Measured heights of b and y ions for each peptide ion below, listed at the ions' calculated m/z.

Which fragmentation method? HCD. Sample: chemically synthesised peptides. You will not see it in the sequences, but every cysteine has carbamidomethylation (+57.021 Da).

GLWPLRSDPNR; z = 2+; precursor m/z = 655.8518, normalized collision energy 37
-----
- 171.113:1 b_2
- 175.119:27 y_1
- 289.162:1 y_2
- 357.192:1 b_3
- 386.215:100 y_3
- 477.759:1 y_8++
- 588.274:3 y_5
- 723.430:1 b_6
- 810.462:2 b_7
- 925.489:65 b_8
- 1136.585:1 b_10
-----

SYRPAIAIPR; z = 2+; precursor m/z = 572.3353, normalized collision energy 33
-----
- 175.119:29 y_1
- 251.103:20 b_2
- 272.172:28 y_2
- 344.692:2 b_6++
- 369.237:20 y_7++
- 380.211:9 b_7++
- 385.256:6 y_3
- 407.204:64 b_3
- 436.753:1 b_8++
- 447.288:11 y_8++
- 456.293:14 y_4
- 504.257:1 b_4
- 528.819:4 y_9++
- 569.377:9 y_5
- 575.294:3 b_5
- 640.414:7 y_6
- 688.378:6 b_6
- 737.467:100 y_7
- 759.415:25 b_7
- 872.499:31 b_8
- 969.552:5 b_9
-----

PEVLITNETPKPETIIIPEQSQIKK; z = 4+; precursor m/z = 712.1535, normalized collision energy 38
-----
- 147.113:11 y_1
- 227.103:100 b_2
- 275.208:10 y_2
- 326.171:78 b_3
- 388.292:5 y_3
- 430.745:1 y_7++
- 439.255:57 b_4
- 479.272:45 y_8++
- 516.350:3 y_4
- 535.814:4 y_9++
- 552.339:22 b_5
- 603.382:12 y_5
- 653.387:8 b_6
- 724.885:1 b_13++
- 731.441:13 y_6
- 767.430:11 b_7
- 775.409:3 b_14++
- 831.951:1 b_15++
- 860.484:11 y_7
- 896.472:8 b_8
- 957.536:85 y_8
- 997.520:9 b_9
- 1070.620:7 y_9
- 1094.573:3 b_10
- 1183.704:2 y_10
- 1222.668:2 b_11
- 1319.721:1 b_12
- 1549.811:2 b_14
- 1623.932:1 y_14
-----

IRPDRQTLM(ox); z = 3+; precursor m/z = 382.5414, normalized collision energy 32
-----
- 166.053:84 y_1
- 270.192:30 b_2
- 279.137:4 y_2
- 319.690:38 b_5++
- 383.720:41 b_6++
- 434.243:100 b_7++
- 482.272:38 b_4
- 490.785:16 b_8++
- 638.373:7 b_5
- 867.480:4 b_7
-----

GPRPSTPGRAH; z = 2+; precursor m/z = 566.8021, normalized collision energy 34
-----
- 155.081:13 b_2
- 156.077:27 y_1
- 227.114:12 y_2
- 311.183:49 b_3
- 453.749:59 b_9++
- 489.267:20 b_10++
- 489.765:31 y_9++
- 537.289:18 y_5
- 596.315:15 b_6
- 822.422:100 y_8
-----

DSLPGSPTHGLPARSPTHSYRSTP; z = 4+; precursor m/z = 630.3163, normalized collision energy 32
-----
- 116.071:3 y_1
- 203.066:11 b_2
- 217.118:1 y_2
- 316.150:2 b_3
- 378.184:1 y_10+++
- 424.206:1 y_7++
- 430.218:2 y_11+++
- 460.251:1 y_4
- 486.248:1 y_13+++
- 588.636:7 y_16+++
- 622.319:4 y_17+++
- 623.315:1 y_5
- 654.670:14 y_18+++
- 680.342:1 y_12++
- 683.680:8 y_19+++
- 702.687:17 y_20+++
- 710.347:2 y_6
- 728.868:18 y_13++
- 735.038:100 y_21+++
- 772.733:2 y_22+++
- 785.410:2 y_14++
- 785.902:2 b_16++
- 813.921:12 y_15++
- 847.406:1 y_7
- 882.450:4 y_16++
- 932.974:2 y_17++
- 981.501:4 y_18++
- 1025.017:1 y_19++
- 1053.527:1 y_20++
- 1132.538:1 y_10
-----

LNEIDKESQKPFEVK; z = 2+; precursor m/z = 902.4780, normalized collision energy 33
-----
- 147.113:12 y_1
- 228.134:55 b_2
- 246.181:31 y_2
- 357.177:100 b_3
- 375.224:11 y_3
- 470.261:14 b_4
- 522.292:6 y_4
- 585.288:10 b_5
- 610.338:11 y_10++
- 619.345:98 y_5
- 667.851:8 y_11++
- 713.383:6 b_6
- 724.393:18 y_12++
- 747.440:14 y_6
- 779.891:14 b_13++
- 788.914:20 y_13++
- 829.425:13 b_14++
- 842.425:28 b_7
- 845.936:15 y_14++
- 875.499:6 y_7
- 929.457:5 b_8
- 962.531:33 y_8
- 1057.516:8 b_9
- 1091.573:27 y_9
- 1185.611:26 b_10
- 1219.668:20 y_10
- 1334.695:40 y_11
- 1429.732:5 b_12
- 1447.779:9 y_12
- 1558.775:8 b_13
-----

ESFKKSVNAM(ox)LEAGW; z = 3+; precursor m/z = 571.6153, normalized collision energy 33
-----
- 205.097:100 y_1
- 217.082:9 b_2
- 262.119:76 y_2
- 333.156:4 y_3
- 364.150:1 b_3
- 496.264:2 b_9++
- 569.782:5 b_10++
- 620.340:2 b_5
- 626.324:4 b_11++
- 690.845:1 b_12++
- 806.441:1 b_7
- 920.484:2 b_8
- 991.521:3 b_9
- 1006.466:2 y_9
- 1138.556:1 b_10
-----

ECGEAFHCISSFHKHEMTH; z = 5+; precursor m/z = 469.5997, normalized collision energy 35
-----
- 129.066:94 y_2++
- 156.077:100 y_1
- 257.124:23 y_2
- 290.081:2 b_2
- 307.145:3 y_7+++
- 327.637:8 y_5++
- 347.102:3 b_3
- 356.168:18 y_8+++
- 385.178:2 y_9+++
- 388.165:15 y_3
- 391.684:6 y_6++
- 460.214:17 y_7++
- 517.208:15 y_4
- 533.748:4 y_8++
- 550.914:14 y_13+++
- 577.264:8 y_9++
- 599.936:3 y_14+++
- 620.780:18 y_10++
- 623.615:5 y_15+++
- 654.266:31 y_5
- 677.322:5 y_11++
- 757.337:12 y_12++
- 782.361:16 y_6
- 825.867:3 y_13++
- 919.420:7 y_7
- 1240.553:4 y_10
-----

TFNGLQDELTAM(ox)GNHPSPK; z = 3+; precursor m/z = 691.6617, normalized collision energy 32
-----
- 147.113:12 y_1
- 244.166:63 y_2
- 249.123:89 b_2
- 331.198:14 y_3
- 363.166:9 b_3
- 420.188:22 b_4
- 428.250:97 y_4
- 477.727:14 y_9++
- 528.251:15 y_10++
- 533.272:13 b_5
- 565.309:22 y_5
- 584.793:21 y_11++
- 649.314:18 y_12++
- 706.827:34 y_13++
- 736.374:66 y_7
- 770.857:61 y_14++
- 827.399:12 y_15++
- 855.909:50 y_16++
- 883.409:54 y_8
- 905.400:9 b_8
- 912.931:64 y_17++
- 954.446:68 y_9
- 1055.494:100 y_10
- 1168.578:32 y_11
- 1297.620:29 y_12
- 1412.647:28 y_13
-----

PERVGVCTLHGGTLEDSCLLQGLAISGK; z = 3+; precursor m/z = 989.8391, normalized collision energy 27
-----
- 147.113:13 y_1
- 204.134:30 y_2
- 291.166:100 y_3
- 404.250:52 y_4
- 475.287:46 y_5
- 575.295:61 b_10++
- 588.372:7 y_6
- 603.806:27 b_11++
- 632.317:20 b_12++
- 645.393:55 y_7
- 682.841:38 b_13++
- 739.383:35 b_14++
- 773.452:36 y_8
- 803.904:63 b_15++
- 861.417:65 b_16++
- 886.536:39 y_9
- 899.440:9 b_8
- 904.933:21 b_17++
- 978.496:70 y_19++
- 999.620:11 y_10
- 1012.524:54 b_9
- 1041.491:59 b_19++
- 1098.033:56 b_20++
- 1149.583:32 b_10
- 1162.062:31 b_21++
- 1190.573:42 b_22++
- 1246.682:26 y_12
- 1247.115:28 b_23++
- 1282.633:39 b_24++
- 1339.175:20 b_25++
- 1361.709:32 y_13
- 1371.207:20 y_26++
- 1490.752:22 y_14
- 1761.905:9 y_17
-----

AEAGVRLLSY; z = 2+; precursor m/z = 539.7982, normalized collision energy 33
-----
- 182.081:28 y_1
- 201.087:51 b_2
- 269.113:28 y_2
- 272.124:5 b_3
- 292.661:1 b_6++
- 329.146:2 b_4
- 349.203:1 b_7++
- 382.197:1 y_3
- 405.745:1 b_8++
- 428.214:1 b_5
- 439.758:1 y_8++
- 504.280:1 y_9++
- 584.315:6 b_6
- 651.382:11 y_5
- 750.451:7 y_6
- 807.472:40 y_7
- 810.483:23 b_8
- 878.509:100 y_8
- 897.515:12 b_9
- 1007.552:4 y_9
-----

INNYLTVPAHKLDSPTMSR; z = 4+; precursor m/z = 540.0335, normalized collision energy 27
-----
- 175.119:4 y_1
- 228.134:9 b_2
- 296.150:7 y_5++
- 342.177:5 b_3
- 391.201:3 y_10+++
- 393.191:5 y_3
- 447.231:47 y_12+++
- 480.254:4 y_13+++
- 494.239:5 y_4
- 505.241:8 b_4
- 517.769:3 y_9++
- 551.631:6 y_15+++
- 586.298:11 y_10++
- 591.292:7 y_5
- 618.325:5 b_5
- 621.817:5 y_11++
- 632.661:4 b_17+++
- 644.000:6 y_17+++
- 670.343:100 y_12++
- 678.324:6 y_6
- 682.014:6 y_18+++
- 719.372:6 b_6
- 719.877:10 y_13++
- 770.401:20 y_14++
- 793.351:3 y_7
- 826.943:15 y_15++
- 906.435:7 y_8
- 908.475:4 y_16++
-----

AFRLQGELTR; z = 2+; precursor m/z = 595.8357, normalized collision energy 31
-----
- 175.119:100 y_1
- 219.113:18 b_2
- 375.214:30 b_3
- 389.251:42 y_3
- 518.293:9 y_4
- 575.315:63 y_5
- 703.373:50 y_6
- 802.421:81 b_7
- 816.457:99 y_7
- 915.505:34 b_8
- 1016.552:19 b_9
-----